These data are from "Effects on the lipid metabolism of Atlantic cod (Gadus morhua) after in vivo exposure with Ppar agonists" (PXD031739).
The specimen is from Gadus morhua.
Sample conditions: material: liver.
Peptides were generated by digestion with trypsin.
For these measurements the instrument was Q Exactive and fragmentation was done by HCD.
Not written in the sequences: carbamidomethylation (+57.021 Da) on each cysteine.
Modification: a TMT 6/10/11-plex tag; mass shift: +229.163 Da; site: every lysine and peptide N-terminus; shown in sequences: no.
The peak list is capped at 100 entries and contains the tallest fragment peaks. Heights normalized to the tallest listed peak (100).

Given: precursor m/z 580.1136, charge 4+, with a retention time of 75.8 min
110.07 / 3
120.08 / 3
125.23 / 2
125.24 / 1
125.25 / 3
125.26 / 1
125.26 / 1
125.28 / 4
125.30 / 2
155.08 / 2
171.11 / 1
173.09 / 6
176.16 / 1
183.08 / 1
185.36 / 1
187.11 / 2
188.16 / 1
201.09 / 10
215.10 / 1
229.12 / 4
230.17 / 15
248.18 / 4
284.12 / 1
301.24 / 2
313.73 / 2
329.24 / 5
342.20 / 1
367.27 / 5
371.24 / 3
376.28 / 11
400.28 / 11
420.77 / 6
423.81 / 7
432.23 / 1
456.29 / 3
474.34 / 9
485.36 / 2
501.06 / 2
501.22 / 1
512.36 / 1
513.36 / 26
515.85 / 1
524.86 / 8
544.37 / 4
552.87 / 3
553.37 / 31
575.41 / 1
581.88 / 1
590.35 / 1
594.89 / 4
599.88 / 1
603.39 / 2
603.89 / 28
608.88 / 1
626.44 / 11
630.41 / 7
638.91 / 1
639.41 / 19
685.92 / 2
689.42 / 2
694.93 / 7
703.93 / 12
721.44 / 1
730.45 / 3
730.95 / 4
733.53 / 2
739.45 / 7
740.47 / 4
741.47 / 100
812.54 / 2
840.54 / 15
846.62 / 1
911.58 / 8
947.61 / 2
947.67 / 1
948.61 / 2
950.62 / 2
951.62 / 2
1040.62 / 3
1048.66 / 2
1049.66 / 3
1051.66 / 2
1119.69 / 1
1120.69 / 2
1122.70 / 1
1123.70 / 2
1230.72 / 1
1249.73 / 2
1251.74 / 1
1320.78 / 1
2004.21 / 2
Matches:
1) VALLDVAEATGTTLKK - confident, 99%
Modified residues: only the fixed ones
Precursor error: +0.7 ppm
Intensity explained: 80%
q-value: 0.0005
Source protein: 15-hydroxyprostaglandin dehydrogenase [NAD(+)] (zgc:56585, A0A8C5B5R8)
Position in protein: 114-129
Taxon: Gadus morhua
Precursor neutral mass: 2316.425 Da
Residues the ladder does not order: none
Annotation:
ion	m/z
y1 +K	376.28
y2 +K	733.53
y2++	367.27
y3 +L	846.62
y3++	423.81
y4 +T	947.67
y4++	474.34
y5++ +T	524.86
y6++ +G	553.37
y7++ +T	603.89
y8++ +A	639.41
y9++ +E	703.93
y10++ +A	739.45
b1 +V	329.24
b2 +A	400.28
b3 +L	513.36
b4 +L	626.44
b5 +D	741.47
b6 +V	840.54
b7 +A	911.58
b8 +E	1040.62
y5-H2O++	515.85
y6-H2O++	544.37
y7-H2O++	594.89
y8-H2O++	630.41
y9-H2O++	694.93
y10-H2O++	730.45
a1	301.24
a3	485.36
a6	812.54
int AT-H2O	155.08
int VA	171.11
int AT	173.09
int AE-H2O	183.08
int DV-CO	187.11
int AE	201.09
int DV	215.10
int LD	229.12
int LLD	342.20
intact tag	230.17
y10-H2O++ isotope	730.95